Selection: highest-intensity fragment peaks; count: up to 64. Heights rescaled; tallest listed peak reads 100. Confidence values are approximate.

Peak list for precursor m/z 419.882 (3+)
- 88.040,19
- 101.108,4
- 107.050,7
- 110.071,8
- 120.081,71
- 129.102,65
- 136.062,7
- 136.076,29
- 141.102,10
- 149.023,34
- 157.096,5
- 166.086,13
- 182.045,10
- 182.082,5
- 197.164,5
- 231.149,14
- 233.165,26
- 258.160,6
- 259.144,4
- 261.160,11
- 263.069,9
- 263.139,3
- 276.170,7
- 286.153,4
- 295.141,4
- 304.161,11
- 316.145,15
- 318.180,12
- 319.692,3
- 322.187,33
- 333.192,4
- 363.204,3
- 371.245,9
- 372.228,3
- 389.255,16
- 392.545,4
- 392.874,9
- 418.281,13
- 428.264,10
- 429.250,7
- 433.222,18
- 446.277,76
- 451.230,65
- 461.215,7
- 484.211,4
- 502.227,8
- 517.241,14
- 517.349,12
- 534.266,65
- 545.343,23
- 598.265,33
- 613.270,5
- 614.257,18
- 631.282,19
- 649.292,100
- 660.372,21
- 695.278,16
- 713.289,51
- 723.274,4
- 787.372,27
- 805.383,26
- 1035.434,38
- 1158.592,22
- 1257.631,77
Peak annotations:
88.040: imm. D
101.108: a(1)
120.081: imm. F
166.086: y(1)
258.160: b(2)-18
259.144: b(2)-17
276.170: b(2)
318.180: internal-FLG
322.187: y(2)
371.245: b(3)-18
372.228: b(3)-17
389.255: b(3)
418.281: a(4)
428.264: b(4)-18
429.250: b(4)-17
433.222: y(3)-18
446.277: b(4)
451.230: y(3)
517.349: a(5)
534.266: y(4)-64
545.343: b(5)
598.265: y(4)
649.292: y(5)-64
660.372: b(6)
695.278: y(5)-18
713.289: y(5)
805.383: y(7)-64
1257.631: prec
Peptide call: KFLGVDM[Oxidation]ERF
ID confidence: 99%
Close rivals: none
Modified residues: oxidation on M7
Theoretical neutral mass: 1256.6223 Da
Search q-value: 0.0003
From protein: Ras GTPase-activating-like protein IQGAP3 (IQGAP3, Q86VI3)
Location: 1580-1589
Species: Homo sapiens
Residues the ladder does not order: K1-F2

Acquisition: Sampled organism(s): Homo sapiens. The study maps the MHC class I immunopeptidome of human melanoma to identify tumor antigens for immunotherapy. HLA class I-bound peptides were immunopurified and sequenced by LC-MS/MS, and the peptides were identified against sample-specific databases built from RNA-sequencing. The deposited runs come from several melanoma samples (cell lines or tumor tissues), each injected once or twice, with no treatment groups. The sample: extract: MHC class I immunoprecipitated peptides. These are peptides measured without any protease digest. Instrument of acquisition: orbitrap.